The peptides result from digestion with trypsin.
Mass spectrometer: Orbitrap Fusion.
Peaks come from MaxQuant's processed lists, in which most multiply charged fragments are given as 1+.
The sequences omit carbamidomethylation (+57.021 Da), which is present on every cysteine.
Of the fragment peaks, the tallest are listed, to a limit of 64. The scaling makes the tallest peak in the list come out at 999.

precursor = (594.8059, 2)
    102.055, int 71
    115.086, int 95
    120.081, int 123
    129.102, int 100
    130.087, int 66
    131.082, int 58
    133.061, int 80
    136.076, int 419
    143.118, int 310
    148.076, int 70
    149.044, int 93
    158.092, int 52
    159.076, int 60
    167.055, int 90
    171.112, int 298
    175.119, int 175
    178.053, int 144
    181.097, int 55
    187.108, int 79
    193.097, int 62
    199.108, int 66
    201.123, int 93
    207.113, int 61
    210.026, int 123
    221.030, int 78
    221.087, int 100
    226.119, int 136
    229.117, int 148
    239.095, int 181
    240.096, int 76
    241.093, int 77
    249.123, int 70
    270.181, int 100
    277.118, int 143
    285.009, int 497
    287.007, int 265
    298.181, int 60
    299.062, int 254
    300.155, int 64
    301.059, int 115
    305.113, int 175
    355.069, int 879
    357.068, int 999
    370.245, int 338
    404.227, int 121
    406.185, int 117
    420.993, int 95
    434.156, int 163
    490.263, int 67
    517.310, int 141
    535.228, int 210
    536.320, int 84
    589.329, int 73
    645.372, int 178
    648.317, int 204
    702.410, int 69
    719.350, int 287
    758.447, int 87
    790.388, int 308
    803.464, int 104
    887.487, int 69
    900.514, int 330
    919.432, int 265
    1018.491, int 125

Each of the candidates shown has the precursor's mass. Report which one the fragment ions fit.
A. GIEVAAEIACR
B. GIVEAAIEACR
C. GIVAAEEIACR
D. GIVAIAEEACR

Candidate B, GIVEAAIEACR.

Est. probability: 99%
Peak identities: 175.119 y1, 406.185 y3, 535.228 y4, 648.317 y5, 719.350 y6, 790.388 y7, 919.432 y8, 1018.491 y9, 171.112 b2, 270.181 b3, 158.092 y1-NH3, 143.118 a2, 300.155 int. VEA, 102.055 imm E